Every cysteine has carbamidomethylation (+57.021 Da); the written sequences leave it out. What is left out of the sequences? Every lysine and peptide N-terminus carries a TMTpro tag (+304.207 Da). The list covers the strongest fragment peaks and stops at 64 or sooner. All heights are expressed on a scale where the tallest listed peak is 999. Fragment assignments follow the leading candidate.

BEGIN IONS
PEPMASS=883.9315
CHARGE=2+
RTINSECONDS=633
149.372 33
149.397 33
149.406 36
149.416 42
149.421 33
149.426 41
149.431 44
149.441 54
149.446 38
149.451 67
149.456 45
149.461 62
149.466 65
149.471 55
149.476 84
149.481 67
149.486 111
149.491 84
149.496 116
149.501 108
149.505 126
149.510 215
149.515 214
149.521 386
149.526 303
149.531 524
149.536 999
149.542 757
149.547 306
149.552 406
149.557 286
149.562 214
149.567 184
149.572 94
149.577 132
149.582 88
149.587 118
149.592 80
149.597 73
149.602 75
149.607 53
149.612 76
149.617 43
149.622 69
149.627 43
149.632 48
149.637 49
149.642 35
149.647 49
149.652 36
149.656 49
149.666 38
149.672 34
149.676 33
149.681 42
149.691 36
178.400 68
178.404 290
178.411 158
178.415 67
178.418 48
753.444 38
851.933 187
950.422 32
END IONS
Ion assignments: y4 at 753.44, parent-CH4SO++ at 851.93, b6-CH4SO at 950.42
Proposed sequence: M[+15.9949]NDSMDTSNK
Est. probability: 35%
Next best: MNDSM[+15.9949]DTSNK, probability 25%; something unlisted, probability 40%
Same sequence; the site is what is uncertain.
Observed mass: 1765.848 Da

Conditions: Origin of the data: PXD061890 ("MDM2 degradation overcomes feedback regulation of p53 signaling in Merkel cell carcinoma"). Material from Homo sapiens was analysed. Digestion protease: trypsin. Setup: Orbitrap Fusion Lumos, HCD.